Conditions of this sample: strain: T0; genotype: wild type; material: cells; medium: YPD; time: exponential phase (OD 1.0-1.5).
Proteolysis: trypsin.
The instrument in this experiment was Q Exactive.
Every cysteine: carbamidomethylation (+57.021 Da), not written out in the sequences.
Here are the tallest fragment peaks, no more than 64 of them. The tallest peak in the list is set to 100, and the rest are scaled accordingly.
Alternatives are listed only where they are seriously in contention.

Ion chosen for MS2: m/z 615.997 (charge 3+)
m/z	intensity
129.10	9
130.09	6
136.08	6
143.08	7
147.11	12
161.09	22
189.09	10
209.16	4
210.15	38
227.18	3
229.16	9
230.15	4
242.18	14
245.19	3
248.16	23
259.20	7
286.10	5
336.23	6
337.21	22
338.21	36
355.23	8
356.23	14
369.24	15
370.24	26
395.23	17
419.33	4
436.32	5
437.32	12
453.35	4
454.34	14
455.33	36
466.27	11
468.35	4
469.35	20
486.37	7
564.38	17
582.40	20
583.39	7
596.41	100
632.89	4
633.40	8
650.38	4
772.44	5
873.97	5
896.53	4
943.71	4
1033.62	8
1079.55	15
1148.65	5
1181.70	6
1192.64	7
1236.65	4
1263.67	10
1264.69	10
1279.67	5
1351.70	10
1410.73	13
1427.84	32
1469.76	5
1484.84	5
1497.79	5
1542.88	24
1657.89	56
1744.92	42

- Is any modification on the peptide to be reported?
  No, there is none to report.

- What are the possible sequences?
  TSDDYVLRVFAIAFTK, 0.99

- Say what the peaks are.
  147.11	y(1)
248.16	y(2)
395.23	y(3)
466.27	y(4)
650.38	y(6)
896.53	y(8)
632.89	y(11)²⁺
1427.84	y(12)
1542.88	y(13)
1657.89	y(14)
1744.92	y(15)
189.09	b(2)
129.10	y(1)-H2O
130.09	y(1)-NH3
230.15	y(2)-H2O
286.10	b(3)-H2O
161.09	a(2)
136.08	Imm-Y

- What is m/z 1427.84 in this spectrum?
  The annotation at m/z 1427.84 is y(12), which stands for the last 12 residues (YVLRVFAIAFTK), charge 1+.